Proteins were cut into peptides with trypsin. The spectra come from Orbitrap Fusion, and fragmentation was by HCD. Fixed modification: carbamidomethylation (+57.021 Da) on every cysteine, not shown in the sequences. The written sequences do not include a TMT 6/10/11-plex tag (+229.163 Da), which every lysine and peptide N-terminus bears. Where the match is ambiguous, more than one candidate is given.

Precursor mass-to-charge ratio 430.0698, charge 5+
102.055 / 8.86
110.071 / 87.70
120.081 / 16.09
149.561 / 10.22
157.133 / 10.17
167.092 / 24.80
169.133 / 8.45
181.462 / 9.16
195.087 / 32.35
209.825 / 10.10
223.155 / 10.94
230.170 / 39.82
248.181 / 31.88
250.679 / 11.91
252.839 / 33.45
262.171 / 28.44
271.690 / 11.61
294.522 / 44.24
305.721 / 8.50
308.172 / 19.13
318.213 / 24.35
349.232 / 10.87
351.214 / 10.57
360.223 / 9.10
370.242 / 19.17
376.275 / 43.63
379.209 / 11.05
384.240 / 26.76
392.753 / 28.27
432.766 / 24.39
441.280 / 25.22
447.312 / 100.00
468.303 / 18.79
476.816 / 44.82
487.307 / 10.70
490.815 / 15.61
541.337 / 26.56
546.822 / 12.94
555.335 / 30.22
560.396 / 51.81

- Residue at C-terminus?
  Lysine (K)

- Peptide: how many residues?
  Residue count: 15.

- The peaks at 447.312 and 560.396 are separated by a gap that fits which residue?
  Measured gap 113.084 versus residue mass 113.084: a match to leucine or isoleucine (L/I).

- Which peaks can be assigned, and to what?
  376.28 y1 +K
447.31 y2 +A
560.40 y3 +L
349.23 y4++ +H
271.69 b2++ +RR
181.46 b2+++
392.75 b4++ +IE
262.17 b4+++
441.28 b5++ +P
294.52 b5+++
490.82 b6++ +V
555.34 b7++ +E
384.24 b4-NH3++
432.77 b5-NH3++
546.82 b7-NH3++
167.09 int GH-CO
195.09 int GH
308.17 int LGH
379.21 int ALGH
102.06 E immonium
110.07 H immonium
230.17 tag ion

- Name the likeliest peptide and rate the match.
  RRIEPVEVALGHLAK (prob. 99%)

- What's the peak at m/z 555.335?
  What appears at m/z 555.335 is b7++, namely the first 7 residues (RRIEPVE), charge 2+.

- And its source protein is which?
  Titin (A0A8D0P1X1), residues 4445 to 4459 (not unique: other genes encoding it, 17).

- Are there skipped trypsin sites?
  The sequence shows 2: after R1 and R2.